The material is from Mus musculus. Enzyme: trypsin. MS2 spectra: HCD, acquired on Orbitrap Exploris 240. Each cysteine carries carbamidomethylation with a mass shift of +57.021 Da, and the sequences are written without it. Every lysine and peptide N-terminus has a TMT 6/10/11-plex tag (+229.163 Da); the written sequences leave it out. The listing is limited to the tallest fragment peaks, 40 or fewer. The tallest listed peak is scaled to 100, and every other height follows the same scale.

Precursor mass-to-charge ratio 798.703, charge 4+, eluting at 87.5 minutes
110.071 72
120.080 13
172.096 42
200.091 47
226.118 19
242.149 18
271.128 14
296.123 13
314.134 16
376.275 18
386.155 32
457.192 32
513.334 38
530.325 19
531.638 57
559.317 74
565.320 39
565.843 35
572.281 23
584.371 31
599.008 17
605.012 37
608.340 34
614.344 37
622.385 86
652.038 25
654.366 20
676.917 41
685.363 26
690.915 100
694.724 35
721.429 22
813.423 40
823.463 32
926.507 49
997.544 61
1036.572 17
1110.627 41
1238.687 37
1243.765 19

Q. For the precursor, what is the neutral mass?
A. Multiplying (m/z − 1.00728) by 4 gives a neutral mass of 3190.783 Da.

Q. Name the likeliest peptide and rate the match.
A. LTKEEALHPDTFIQLALQLAYYR, probability 99%

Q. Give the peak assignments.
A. 572.281 -> y4, 685.363 -> y5, 813.423 -> y6, 926.507 -> y7, 997.544 -> y8, 1110.627 -> y9, 1238.687 -> y10, 530.325 -> b5^2, 565.843 -> b6^2, 1243.765 -> b7, 622.385 -> b7^2, 690.915 -> b8^2, 531.638 -> b10^3, 565.320 -> b11^3, 614.344 -> b12^3, 652.038 -> b13^3, 694.724 -> b14^3, 242.149 -> internal IQ, 296.123 -> internal PDT-H2O, 314.134 -> internal PDT, 110.071 -> imm. H, 120.080 -> imm. F

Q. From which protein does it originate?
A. Peroxisomal carnitine O-octanoyltransferase (Crot, Q9DC50), residues 408 to 430.

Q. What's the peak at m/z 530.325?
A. Assignment for m/z 530.325: b5^2, i.e. the first 5 residues (LTKEE), charge 2+.

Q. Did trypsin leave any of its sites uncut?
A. missed=1; after K3.

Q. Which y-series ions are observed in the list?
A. y4, y5, y6, y7, y8, y9 and y10.